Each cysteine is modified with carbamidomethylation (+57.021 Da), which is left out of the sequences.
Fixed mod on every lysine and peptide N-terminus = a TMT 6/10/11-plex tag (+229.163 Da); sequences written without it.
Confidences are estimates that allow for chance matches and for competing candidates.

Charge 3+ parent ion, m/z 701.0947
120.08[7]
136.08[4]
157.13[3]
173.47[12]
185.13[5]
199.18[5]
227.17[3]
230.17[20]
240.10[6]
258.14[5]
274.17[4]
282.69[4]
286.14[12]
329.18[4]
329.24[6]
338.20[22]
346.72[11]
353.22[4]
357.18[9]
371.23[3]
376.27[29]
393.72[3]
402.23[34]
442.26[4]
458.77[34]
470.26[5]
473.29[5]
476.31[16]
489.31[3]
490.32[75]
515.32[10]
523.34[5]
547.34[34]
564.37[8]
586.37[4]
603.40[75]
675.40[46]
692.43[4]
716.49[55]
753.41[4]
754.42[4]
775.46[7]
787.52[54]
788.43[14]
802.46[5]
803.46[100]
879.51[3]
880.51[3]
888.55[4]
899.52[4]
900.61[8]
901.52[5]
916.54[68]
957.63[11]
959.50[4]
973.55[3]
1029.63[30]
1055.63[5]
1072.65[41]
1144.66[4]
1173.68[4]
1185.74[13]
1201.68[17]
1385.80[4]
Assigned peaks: 376.27 (y1 +K); 490.32 (y2 +N); 603.40 (y3 +L); 716.49 (y4 +L); 787.52 (y5 +A); 900.61 (y6 +L); 957.63 (y7 +G); 1072.65 (y8 +N[Deamidated]); 1185.74 (y9 +L); 329.24 (b1 +V); 476.31 (b2 +F); 547.34 (b3 +A); 675.40 (b4 +Q); 803.46 (b5 +Q); 916.54 (b6 +L); 1029.63 (b7 +L); 1144.66 (b8 +N[Deamidated]); 1201.68 (b9 +G); 1385.80 (b11 +LA); 473.29 (y2-NH3); 586.37 (y3-NH3); 1055.63 (y8-NH3); 899.52 (b6-NH3); 775.46 (a5); 888.55 (a6); 1173.68 (a9); 157.13 (internal-LA-CO); 185.13 (internal-LA); 199.18 (internal-LL-CO); 227.17 (internal-LL); 286.14 (internal-LN[Deamidated]G); 357.18 (internal-N[Deamidated]GLA); 470.26 (internal-QLLN[Deamidated]); 120.08 (imm(F)); 230.17 (cleaved tag)
Top hit: VFAQQLLN[Deamidated]GLALLNK [99%]
Mods: deamidation on N8; Elemental formula: C92[13C]8H167N21[15N]2O25; Precursor mass error: -4.3 ppm; Explained intensity: 77%; Bonds covered: 14 of 14; Protein: Serine-threonine protein kinase-like protein (CTHT_0071600, G0SFP5); Location: 536-550; Precursor neutral mass: 2100.262 Da; Residues whose order the peaks leave open: none

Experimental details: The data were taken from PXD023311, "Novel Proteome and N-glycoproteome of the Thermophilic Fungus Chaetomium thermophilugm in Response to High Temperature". The sample comes from Thermochaetoides thermophila. Cleavage enzyme: trypsin. MS instrument: Q Exactive Plus | fragmentation: HCD.